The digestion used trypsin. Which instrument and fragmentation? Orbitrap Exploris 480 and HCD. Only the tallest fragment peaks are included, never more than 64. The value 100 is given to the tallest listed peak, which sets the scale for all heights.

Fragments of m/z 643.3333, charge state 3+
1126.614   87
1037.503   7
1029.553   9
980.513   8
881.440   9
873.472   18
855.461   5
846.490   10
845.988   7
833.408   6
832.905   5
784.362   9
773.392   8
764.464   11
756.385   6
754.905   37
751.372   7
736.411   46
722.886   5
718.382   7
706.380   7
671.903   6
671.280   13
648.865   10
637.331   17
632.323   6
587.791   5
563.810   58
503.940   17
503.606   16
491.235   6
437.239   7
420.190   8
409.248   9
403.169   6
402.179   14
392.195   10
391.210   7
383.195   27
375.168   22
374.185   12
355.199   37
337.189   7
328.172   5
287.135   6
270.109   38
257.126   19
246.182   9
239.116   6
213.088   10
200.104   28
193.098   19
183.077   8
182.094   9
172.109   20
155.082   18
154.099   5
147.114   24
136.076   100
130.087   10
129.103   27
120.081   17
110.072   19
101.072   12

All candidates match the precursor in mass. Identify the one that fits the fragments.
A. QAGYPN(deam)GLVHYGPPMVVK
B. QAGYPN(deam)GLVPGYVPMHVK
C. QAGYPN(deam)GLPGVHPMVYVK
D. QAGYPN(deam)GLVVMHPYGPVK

The answer is C, QAGYPN(deam)GLPGVHPMVYVK. b and y ions that find a matching peak: 10 for A, 12 for B, 15 for C and 10 for D.

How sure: 98%
Peak annotations: immonium Y = 136.076; y10 = 1126.614; y10(2+) = 563.810; y6 = 736.411; internal-PN(deam)G = 270.109; y14(2+) = 754.905; b2 = 200.104; y1-H2O = 129.103; internal-PN(deam)GL = 383.195; y1 = 147.114; a2 = 172.109; b3 = 257.126; immonium H = 110.072; internal-PG = 155.082; y7 = 873.472; p-H2O(3+) = 637.331; b4-H2O = 402.179; b7-H2O = 671.280; a1 = 101.072; y1-NH3 = 130.087; internal-PN(deam) = 213.088; a4 = 392.195; y12(2+) = 648.865; b8-H2O = 784.362; y3 = 409.248; y2 = 246.182; b2-H2O = 182.094; y9 = 1029.553; b2-NH3 = 183.077; b4 = 420.190; b15-H2O(2+) = 751.372; b11-H2O = 1037.503; y7(2+) = 437.239; y13(2+) = 706.380; internal-PGVH = 391.210; b16-H2O(2+)+i = 833.408; b3-H2O = 239.116; internal-PMVY = 491.235; b16-H2O(2+) = 832.905; b12-H2O(2+) = 587.791; internal-PMV = 328.172